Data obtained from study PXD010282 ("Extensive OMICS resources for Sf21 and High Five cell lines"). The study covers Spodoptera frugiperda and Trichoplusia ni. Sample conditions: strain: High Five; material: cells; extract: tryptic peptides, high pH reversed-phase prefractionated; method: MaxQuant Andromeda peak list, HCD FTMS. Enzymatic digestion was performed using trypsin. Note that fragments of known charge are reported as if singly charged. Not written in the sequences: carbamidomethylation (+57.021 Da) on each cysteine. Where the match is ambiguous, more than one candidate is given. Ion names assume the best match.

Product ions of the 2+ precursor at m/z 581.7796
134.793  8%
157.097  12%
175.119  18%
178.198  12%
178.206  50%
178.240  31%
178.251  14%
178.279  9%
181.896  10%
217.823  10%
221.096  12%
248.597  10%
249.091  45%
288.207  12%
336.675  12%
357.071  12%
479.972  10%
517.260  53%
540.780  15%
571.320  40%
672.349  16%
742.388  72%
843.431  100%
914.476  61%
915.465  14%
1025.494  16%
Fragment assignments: 175.119 [y1], 288.207 [y2], 571.320 [y5], 742.388 [y7], 843.431 [y8], 914.476 [y9], 249.091 [b2], 221.096 [a2]
Likeliest peptide: M[Oxidation]TATGNGPELR
P(correct): 0.99
Alternatives: none close
Modified residues: oxidation on M1; Theoretical neutral mass: 1161.5448 Da; Precursor mass error: -0.2 ppm; Intensity explained: 53%; Backbone bonds with an ion: 6 of 10; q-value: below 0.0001; Neutral mass: 1161.545 Da; Residues the ladder does not order: M1-T2, G5-N6, G7-E9